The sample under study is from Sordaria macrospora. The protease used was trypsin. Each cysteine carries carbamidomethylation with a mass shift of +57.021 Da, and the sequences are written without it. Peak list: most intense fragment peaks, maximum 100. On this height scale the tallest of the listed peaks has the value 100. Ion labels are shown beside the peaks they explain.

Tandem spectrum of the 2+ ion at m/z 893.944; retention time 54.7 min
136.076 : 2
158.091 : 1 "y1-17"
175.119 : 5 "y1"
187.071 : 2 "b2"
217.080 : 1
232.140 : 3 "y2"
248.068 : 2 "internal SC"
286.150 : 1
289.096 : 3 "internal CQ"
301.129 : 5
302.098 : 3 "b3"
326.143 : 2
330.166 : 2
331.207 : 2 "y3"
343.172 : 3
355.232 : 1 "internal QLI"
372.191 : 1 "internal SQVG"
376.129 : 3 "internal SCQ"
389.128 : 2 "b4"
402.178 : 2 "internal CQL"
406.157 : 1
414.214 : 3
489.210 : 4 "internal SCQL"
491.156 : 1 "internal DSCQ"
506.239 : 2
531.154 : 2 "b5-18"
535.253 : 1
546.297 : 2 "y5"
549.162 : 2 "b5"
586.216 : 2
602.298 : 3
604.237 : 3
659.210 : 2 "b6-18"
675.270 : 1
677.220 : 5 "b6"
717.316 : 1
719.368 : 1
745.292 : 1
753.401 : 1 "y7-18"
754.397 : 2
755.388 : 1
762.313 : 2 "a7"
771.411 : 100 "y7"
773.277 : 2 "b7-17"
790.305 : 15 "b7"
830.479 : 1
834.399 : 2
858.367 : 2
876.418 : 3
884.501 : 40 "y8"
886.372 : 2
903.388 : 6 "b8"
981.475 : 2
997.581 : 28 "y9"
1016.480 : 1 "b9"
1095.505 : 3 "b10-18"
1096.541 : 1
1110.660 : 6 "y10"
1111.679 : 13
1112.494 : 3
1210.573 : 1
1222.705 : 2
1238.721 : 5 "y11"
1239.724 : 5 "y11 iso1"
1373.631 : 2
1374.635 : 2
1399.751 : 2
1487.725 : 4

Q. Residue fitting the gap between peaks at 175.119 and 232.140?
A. The difference is 57.021, which corresponds to glycine (G), residue mass 57.021.

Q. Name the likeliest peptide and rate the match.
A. DADSCQLIIPQSQVGR (very high)

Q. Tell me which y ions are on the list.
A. y1, y2, y3, y5, y7, y8, y9, y10 and y11.

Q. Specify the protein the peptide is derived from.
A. Rab GDP dissociation inhibitor (SMACR_01701, A0A8S9A132), residues 333 to 348.

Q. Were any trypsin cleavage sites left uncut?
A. No missed cleavages.

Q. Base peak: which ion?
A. The ion y7 gives the peak at m/z 771.411; it corresponds to the last 7 residues (PQSQVGR), charge 1+.